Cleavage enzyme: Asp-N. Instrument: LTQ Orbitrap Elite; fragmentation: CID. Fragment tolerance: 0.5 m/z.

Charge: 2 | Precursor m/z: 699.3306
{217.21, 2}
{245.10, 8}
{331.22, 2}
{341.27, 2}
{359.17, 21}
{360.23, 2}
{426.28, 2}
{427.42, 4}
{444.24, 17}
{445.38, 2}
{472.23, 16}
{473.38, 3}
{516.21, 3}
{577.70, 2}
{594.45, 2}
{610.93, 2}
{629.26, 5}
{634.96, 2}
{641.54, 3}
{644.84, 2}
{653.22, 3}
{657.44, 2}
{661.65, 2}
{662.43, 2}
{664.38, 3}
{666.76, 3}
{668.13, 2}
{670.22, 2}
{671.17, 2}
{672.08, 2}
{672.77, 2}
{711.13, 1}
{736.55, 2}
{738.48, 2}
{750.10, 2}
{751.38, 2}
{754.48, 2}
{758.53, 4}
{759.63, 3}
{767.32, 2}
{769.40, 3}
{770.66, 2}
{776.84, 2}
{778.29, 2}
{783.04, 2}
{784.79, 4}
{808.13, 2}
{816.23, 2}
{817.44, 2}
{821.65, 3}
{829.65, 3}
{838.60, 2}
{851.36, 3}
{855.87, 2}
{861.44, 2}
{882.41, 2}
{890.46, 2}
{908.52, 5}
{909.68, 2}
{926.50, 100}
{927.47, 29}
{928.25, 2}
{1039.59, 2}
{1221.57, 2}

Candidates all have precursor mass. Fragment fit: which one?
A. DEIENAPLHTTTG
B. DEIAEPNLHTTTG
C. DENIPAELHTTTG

Result: C, DENIPAELHTTTG. b and y ions with a match: 11 for A, 10 for B and 16 for C.

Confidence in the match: almost certain, 99%
Fragment ions: b2 (245.10) | a3 (331.22) | b3 (359.17) | b3 13C (360.23) | a4 (444.24) | b4 (472.23) | b4 13C (473.38) | y5 (516.21) | y6 (629.26) | b7-H2O (751.38) | y7 (758.53) | y7 13C (759.63) | b7 (769.40) | b8 (882.41) | y9-H2O (908.52) | y9-H2O 13C (909.68) | y9 (926.50) | y9 13C (927.47) | b11 (1221.57)